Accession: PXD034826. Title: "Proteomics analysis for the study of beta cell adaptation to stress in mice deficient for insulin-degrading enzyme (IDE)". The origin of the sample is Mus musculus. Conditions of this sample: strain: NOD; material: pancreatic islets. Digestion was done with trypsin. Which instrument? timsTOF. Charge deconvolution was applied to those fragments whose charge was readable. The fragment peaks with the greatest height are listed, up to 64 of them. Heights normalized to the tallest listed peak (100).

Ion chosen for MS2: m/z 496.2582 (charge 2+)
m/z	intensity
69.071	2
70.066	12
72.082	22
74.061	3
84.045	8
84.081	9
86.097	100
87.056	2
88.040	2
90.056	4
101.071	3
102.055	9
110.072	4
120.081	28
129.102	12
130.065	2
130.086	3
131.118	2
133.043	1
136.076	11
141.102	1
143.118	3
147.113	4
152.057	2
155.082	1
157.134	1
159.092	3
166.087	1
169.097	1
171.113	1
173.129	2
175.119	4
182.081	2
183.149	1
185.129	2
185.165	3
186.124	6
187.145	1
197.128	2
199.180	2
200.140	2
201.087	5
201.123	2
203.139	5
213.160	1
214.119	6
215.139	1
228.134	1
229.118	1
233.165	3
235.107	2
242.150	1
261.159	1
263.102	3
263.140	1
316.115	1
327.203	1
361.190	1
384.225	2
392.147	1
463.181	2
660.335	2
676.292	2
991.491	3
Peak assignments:
m/z 72.082: V immonium
m/z 84.045: E-H2O immonium
m/z 86.097: L/I immonium
m/z 87.056: a1
m/z 88.040: D immonium
m/z 90.056: y1
m/z 102.055: E immonium
m/z 120.081: F immonium
m/z 185.129: y2-H2O
m/z 186.124: a2
m/z 201.087: internal EA
m/z 203.139: y2
m/z 214.119: b2
m/z 235.107: internal FD-CO
m/z 263.102: internal FD
m/z 316.115: internal DEA
m/z 361.190: b3
m/z 392.147: internal FDE
m/z 463.181: internal FDEA
m/z 676.292: b6
Best match: NVFDEAILA
Confidence: 0.45
Neutral mass: 990.502 Da